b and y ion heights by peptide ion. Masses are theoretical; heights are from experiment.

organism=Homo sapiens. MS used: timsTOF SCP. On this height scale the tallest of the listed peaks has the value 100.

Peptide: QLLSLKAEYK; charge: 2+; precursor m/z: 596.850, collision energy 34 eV
310.18 88 y2
355.23 67 b3
439.22 66 y3
442.27 15 b4
510.26 100 y4
638.35 80 y5
751.43 76 y6
838.47 59 y7
883.52 51 b8
951.55 64 y8
1064.64 8 y9

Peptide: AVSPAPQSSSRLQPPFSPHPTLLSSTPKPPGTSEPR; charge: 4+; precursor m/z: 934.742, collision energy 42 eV
258.14 83 b3
272.17 75 y2
355.20 64 b4
420.71 100 y8++
655.35 93 b13++
738.38 56 b8
743.37 53 y7
825.41 73 b9
840.42 83 y8
1499.79 9 y28++

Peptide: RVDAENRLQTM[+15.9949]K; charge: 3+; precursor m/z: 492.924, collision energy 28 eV
294.15 45 y2
371.20 29 b3
395.20 27 y3
421.22 52 b7++
442.24 67 b4
453.74 69 y7++
477.76 10 b8++
518.27 74 y8++
523.25 11 y4
541.79 58 b9++
553.78 27 y9++
571.28 19 b5
592.31 100 b10++
611.30 52 y10++
636.34 39 y5
665.83 56 b11++
685.33 16 b6

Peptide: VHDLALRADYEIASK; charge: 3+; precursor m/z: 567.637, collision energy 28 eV
234.14 40 y2
237.13 41 b2
305.18 52 y3
325.19 39 b6++
352.16 37 b3
418.27 33 y4
465.25 29 b4
496.27 37 b9++
526.77 36 y9++
536.28 20 b5
547.31 27 y5
577.80 43 b10++
583.31 29 y10++
618.83 32 y11++
642.32 29 b11++
675.37 41 y12++
698.86 22 b12++
710.37 21 y6
732.89 100 y13++
734.38 13 b13++
801.42 19 y14++
896.44 17 y8
991.53 18 b9

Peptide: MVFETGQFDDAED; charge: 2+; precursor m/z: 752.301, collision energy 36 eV
334.12 73 y3
378.18 58 b3
449.15 100 y4
507.23 98 b4
564.18 63 y5
608.27 52 b5
665.30 50 b6
711.25 50 y6
793.35 89 b7
940.42 60 b8
1055.45 50 b9
1170.48 27 b10
1241.51 41 b11

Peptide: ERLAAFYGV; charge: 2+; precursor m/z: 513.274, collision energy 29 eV
338.17 47 y3
470.27 56 b4
541.31 56 b5
688.38 62 b6
908.46 100 b8

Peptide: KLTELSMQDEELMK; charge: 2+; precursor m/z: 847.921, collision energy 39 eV
242.19 50 b2
343.23 50 b3
472.28 81 b4
585.36 100 b5
764.35 56 y6
803.43 79 b7
1023.45 82 y8